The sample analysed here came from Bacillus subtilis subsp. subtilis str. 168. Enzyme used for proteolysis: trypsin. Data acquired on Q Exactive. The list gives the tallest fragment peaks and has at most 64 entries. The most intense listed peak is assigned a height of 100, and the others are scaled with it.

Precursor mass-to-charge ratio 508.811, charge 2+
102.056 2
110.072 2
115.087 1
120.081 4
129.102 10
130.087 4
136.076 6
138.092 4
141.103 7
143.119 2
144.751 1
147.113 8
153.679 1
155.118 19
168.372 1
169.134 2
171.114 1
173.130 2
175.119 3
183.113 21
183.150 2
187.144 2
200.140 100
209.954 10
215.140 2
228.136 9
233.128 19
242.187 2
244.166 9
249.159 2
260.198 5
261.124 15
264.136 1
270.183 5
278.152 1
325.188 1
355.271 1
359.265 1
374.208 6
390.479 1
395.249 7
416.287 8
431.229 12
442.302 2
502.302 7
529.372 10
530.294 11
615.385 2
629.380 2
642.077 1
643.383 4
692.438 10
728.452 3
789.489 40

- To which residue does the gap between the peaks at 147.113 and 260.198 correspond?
  The observed gap, 113.085, agrees with the residue mass of leucine or isoleucine (L/I), 113.084.

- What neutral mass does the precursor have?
  By the relation M = (m/z − 1.00728) × 2, M is 1015.607 Da.

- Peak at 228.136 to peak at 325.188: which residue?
  A difference of 97.052 is observed; it matches proline (P), residue mass 97.053.

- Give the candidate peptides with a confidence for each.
  NLPYIGVLK
P(correct): 99%

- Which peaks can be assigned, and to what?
  129.10 y1-H2O; 130.09 y1-NH3; 136.08 Imm-Y; 143.12 internal IG-CO; 147.11 y1; 171.11 internal IG; 200.14 a2; 228.14 b2; 233.13 internal PY-CO; 242.19 y2-H2O; 260.20 y2; 261.12 internal PY; 270.18 internal IGV; 325.19 b3; 359.27 y3; 374.21 internal LPY; 395.25 y7^2; 416.29 y4; 431.23 internal PYIG; 529.37 y5; 643.38 internal PYIGVL; 692.44 y6; 789.49 y7